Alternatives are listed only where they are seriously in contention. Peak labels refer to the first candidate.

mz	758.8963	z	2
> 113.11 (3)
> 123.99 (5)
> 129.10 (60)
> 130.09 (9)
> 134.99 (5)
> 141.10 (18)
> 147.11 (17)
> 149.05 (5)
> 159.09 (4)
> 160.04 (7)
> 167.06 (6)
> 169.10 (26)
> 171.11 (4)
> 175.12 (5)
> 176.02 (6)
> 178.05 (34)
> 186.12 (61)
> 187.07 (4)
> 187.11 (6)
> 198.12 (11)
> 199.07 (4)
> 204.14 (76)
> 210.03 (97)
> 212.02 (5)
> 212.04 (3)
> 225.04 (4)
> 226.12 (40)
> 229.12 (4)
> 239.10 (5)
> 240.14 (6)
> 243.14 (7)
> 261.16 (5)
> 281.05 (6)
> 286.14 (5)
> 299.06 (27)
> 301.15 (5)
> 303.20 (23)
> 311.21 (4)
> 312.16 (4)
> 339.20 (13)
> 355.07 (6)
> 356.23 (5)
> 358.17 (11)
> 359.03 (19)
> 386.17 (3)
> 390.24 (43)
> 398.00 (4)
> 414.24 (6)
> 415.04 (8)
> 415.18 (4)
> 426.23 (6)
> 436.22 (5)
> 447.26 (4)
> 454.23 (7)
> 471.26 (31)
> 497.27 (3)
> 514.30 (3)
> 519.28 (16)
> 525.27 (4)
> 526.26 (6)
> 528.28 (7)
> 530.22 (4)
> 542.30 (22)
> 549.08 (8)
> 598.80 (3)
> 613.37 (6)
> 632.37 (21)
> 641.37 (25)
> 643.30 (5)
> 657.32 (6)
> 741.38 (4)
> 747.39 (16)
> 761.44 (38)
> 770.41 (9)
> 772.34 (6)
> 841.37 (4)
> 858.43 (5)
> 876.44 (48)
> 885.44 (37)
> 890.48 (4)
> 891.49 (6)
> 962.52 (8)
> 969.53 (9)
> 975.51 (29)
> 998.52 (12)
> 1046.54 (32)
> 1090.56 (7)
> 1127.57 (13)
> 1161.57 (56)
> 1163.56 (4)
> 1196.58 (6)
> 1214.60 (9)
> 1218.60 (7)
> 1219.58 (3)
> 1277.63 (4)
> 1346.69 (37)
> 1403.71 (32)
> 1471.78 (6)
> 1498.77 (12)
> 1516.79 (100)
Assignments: 1516.79 -> precursor, 204.14 -> y2, 186.12 -> y2-H2O, 129.10 -> y1-H2O, 1161.57 -> y11, 876.44 -> y8, 390.24 -> y4, 1346.69 -> y13, 885.44 -> b8, 1046.54 -> y10, 471.26 -> b4, 975.51 -> y9, 641.37 -> b6, 303.20 -> y3, 542.30 -> b5, 632.37 -> y6, 147.11 -> y1, 519.28 -> y5, 747.39 -> y7, 339.20 -> b3-NH3, 1127.57 -> b10, 998.52 -> b9, 770.41 -> b7, 130.09 -> y1-NH3, 1214.60 -> b11, 454.23 -> b4-NH3, 613.37 -> a6, 187.11 -> y2-NH3, 414.24 -> int KDAV, 1196.58 -> b11-H2O, 858.43 -> y8-H2O, 286.14 -> int DAV, 356.23 -> b3, 301.15 -> int GKD, 229.12 -> int VE, 525.27 -> b5-NH3, 171.11 -> b1, 187.07 -> int DA, 415.18 -> int DAVE, 514.30 -> a5, 598.80 -> b11-H2O^2
Call: [+57.0215]-LGKDAVEDLESVGK
Match confidence: possible
Next best: LGK[+57.0215]DAVEDLESVGK [possible]
Same sequence; the site is what is uncertain.
From protein: Dermcidin (DCD, P81605); Position in protein: 83-96; Species: Homo sapiens; Measured neutral mass: 1515.778 Da

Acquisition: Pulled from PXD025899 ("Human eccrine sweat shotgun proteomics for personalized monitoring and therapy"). The sample was sourced from Homo sapiens. The sample: material: eccrine sweat; clinical group: healthy. Digestion protease: trypsin. Acquisition was done on Q Exactive Plus. The peak lists were processed by MaxQuant, which moves fragments of known charge to their 1+ m/z.